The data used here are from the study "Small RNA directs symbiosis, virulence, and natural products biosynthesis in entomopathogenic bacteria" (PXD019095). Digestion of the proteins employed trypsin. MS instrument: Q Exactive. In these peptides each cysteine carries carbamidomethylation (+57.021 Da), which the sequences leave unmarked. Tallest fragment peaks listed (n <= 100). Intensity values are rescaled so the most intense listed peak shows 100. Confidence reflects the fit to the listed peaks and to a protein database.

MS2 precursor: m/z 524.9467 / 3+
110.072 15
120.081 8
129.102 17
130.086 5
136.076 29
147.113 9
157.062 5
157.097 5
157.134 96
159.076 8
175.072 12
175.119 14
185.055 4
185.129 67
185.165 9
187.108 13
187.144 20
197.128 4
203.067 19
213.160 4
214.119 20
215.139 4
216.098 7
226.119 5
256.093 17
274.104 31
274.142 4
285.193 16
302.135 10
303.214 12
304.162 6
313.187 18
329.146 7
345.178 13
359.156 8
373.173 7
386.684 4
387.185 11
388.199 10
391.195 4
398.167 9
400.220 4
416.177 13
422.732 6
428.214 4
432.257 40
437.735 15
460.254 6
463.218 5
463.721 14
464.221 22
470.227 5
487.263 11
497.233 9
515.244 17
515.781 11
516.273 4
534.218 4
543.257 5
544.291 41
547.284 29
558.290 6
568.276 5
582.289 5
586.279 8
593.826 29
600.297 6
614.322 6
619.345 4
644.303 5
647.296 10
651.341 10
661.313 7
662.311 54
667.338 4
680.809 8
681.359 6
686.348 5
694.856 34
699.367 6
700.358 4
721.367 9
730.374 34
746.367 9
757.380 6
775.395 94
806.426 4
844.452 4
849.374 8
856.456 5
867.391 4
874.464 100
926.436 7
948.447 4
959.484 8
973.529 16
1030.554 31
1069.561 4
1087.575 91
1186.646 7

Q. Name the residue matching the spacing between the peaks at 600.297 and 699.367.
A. Difference 99.070, in line with valine (V) (residue mass 99.068).

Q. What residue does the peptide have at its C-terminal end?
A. The residue is lysine (K).

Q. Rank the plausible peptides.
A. IASDVGGVVLDDERK
Assignment confidence: 0.99
Lower-ranked matches: none close

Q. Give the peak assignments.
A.
mz,ion
129.102,y_1-H2O
130.086,y_1-NH3
147.113,y_1
157.097,internal-VG
157.134,a_2
159.076,internal-AS
175.072,internal-SD-CO
185.055,internal-SD-H2O
185.129,b_2
185.165,internal-VL-CO
203.067,internal-SD
213.160,internal-VL
214.119,internal-VGG
256.093,internal-ASD-H2O
274.104,internal-ASD
274.142,y_4^2+
302.135,internal-SDV
303.214,y_2
313.187,internal-VGGV
329.146,internal-DVGG
359.156,internal-SDVG
373.173,internal-ASDV
387.185,b_4
388.199,y_6^2+
432.257,y_3
437.735,y_7^2+
515.781,y_9^2+
544.291,y_10^2+
547.284,y_4
582.289,b_7-H2O
593.826,y_11^2+
600.297,b_7
644.303,y_5-H2O
651.341,y_12^2+
662.311,y_5
681.359,b_8-H2O
686.348,y_13-NH3^2+
694.856,y_13^2+
699.367,b_8
721.367,y_14-H2O^2+
730.374,y_14^2+
757.380,y_6-H2O
775.395,y_6
856.456,y_7-H2O
874.464,y_7
973.529,y_8
1030.554,y_9
1069.561,y_10-H2O
1087.575,y_10
1186.646,y_11

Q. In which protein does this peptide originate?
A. Cell division protein ZipA (zipA, Q7N6Y5), residues 267 to 281.

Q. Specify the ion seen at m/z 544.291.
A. The peak at m/z 544.291 is assigned to y_10^2+, which represents the last 10 residues (GGVVLDDERK), charge 2+.